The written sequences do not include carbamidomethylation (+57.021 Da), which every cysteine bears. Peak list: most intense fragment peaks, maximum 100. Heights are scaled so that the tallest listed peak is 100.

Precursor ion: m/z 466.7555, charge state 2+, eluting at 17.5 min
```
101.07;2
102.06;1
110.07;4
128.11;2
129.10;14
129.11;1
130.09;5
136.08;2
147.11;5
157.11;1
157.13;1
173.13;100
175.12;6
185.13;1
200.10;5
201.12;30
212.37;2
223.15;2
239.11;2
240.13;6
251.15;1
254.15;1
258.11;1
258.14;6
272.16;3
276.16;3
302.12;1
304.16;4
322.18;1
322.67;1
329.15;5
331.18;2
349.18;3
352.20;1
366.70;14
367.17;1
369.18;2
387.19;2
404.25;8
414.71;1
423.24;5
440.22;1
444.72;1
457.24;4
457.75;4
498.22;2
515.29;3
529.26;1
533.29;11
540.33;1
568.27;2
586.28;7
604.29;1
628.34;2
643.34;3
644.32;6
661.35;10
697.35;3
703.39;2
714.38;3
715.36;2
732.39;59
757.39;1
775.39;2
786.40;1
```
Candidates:
1) SLAQEKEK (confidence 0.99)
PTMs: none
Calculated monoisotopic mass: 931.4975 Da
Matched intensity: 82%
Backbone bonds with an ion: 7 of 7
Protein match: Glutamyl aminopeptidase (Enpep, P16406)
Termini: one end was not made by the enzyme
Residues whose order the peaks leave open: none
Assignments: a2 = 173.13 | y6 = 732.39 | b2 = 201.12 | y1-H2O = 129.10 | y6^2 = 366.70 | y4 = 533.29 | y5 = 661.35 | y3 = 404.25 | y2-H2O = 258.14 | y5-NH3 = 644.32 | y7^2 = 423.24 | y1 = 147.11 | internal-AQE = 329.15 | internal-AQ = 200.10 | y1-NH3 = 130.09 | precursor-H2O^2 = 457.75 | internal-AQEK = 457.24 | b3 = 272.16 | y5-H2O = 643.34 | y2 = 276.16 | y6-H2O = 714.38 | internal-EKE = 387.19 | internal-EKE-H2O = 369.18 | Q immonium = 101.07 | y6-NH3 = 715.36 | y5^2 = 331.18 | y5-NH3^2 = 322.67 | y5-H2O^2 = 322.18 | b7 = 786.40 | internal-LA-CO = 157.13 | E immonium = 102.06 | b3-H2O = 254.15 | internal-LA = 185.13 | b5 = 529.26

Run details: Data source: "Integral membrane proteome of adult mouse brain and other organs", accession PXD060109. Sample organism: Mus musculus. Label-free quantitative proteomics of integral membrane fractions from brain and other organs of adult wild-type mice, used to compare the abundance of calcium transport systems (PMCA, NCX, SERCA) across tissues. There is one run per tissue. Sample conditions: genotype: wild type; material: kidney; extract: integral membrane fraction (carbonate-extracted); time: adult. The protein sample was treated with trypsin for digestion.